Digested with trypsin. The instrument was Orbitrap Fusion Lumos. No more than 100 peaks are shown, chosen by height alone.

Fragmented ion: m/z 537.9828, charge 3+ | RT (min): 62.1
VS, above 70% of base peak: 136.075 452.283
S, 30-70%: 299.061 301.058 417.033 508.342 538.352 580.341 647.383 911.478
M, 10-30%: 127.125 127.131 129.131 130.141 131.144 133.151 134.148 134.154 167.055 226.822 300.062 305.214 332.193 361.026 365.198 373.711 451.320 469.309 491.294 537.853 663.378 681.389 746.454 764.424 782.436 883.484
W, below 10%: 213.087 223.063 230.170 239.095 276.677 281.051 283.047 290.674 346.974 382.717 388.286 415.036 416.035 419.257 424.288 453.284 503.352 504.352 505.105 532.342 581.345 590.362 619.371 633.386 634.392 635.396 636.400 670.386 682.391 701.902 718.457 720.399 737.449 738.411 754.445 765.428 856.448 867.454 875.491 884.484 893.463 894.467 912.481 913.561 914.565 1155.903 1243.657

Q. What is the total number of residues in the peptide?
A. 9 residues long.

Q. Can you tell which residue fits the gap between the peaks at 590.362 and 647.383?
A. The gap equals 57.021 and corresponds to glycine (G), which has a residue mass of 57.021.

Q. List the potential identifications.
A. (+304.21)-WVGVETQGK(+304.21)
Posterior probability: 99%
Alternative assignments: none in contention

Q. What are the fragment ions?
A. 451.320 = y1; 508.342 = y2; 636.400 = y3; 737.449 = y4; 491.294 = b1; 590.362 = b2; 647.383 = b3; 746.454 = b4; 875.491 = b5; 619.371 = y3-NH3; 718.457 = a4; 305.214 = whole tag; 127.125 = reporter; 127.131 = reporter; 129.131 = reporter; 130.141 = reporter; 131.144 = reporter; 133.151 = reporter; 134.148 = reporter; 134.154 = reporter

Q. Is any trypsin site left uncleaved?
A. Count: 0.

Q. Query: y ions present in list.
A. y1, y2, y3 and y4.

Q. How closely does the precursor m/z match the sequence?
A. Expected m/z 537.9832; deviation -0.7 ppm.